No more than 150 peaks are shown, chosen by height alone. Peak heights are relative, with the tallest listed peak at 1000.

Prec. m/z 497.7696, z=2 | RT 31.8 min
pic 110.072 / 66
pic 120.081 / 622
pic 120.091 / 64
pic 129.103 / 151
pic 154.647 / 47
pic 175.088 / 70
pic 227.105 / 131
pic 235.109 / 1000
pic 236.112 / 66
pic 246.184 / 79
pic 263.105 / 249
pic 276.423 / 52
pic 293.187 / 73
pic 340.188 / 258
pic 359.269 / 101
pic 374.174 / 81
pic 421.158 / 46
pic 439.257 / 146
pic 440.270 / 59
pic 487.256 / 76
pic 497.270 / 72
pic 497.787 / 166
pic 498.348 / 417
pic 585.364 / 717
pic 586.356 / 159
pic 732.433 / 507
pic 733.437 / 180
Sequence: DFFPEIVK
Reliability: almost certain
Formula: C49H71N9O13; Calculated mass: 993.5171 Da; Mass error: +7.5 ppm; Explained intensity: 78%; Backbone bonds with an ion: 4 of 7; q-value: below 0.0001; Protein: Glycerol-3-phosphate dehydrogenase (DEACI_1302, A0A8S0W7E1); Residues: 129-136; Protein's organism: Acididesulfobacillus acetoxydans; Residues the ladder does not order: D1-F2, P4-E5, V7-K8
Annotation:
235.109,a2
585.364,y5
120.081,imm. F
732.433,y6
340.188,int(PEI)
263.105,b2
733.437,y6 13C
129.103,y1-H2O
439.257,int(PEIV)
227.105,int(PE)
359.269,y3
374.174,int(FPE)
246.184,y2
487.256,int(FPEI)
293.187,y5(2+)
236.112,a2 13C

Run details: This sample is of Acididesulfobacillus acetoxydans origin. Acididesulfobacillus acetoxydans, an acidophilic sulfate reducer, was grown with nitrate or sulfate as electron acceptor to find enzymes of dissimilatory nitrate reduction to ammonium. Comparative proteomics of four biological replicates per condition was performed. The sample: strain: DSM 29876; material: cells; medium: anoxic basal medium with glycerol and yeast extract; time: mid-exponential phase; treatment: nitrate as electron acceptor (20 mM nitrate). Enzyme: trypsin. For these measurements the instrument was Orbitrap Exploris 480 and fragmentation was done by HCD.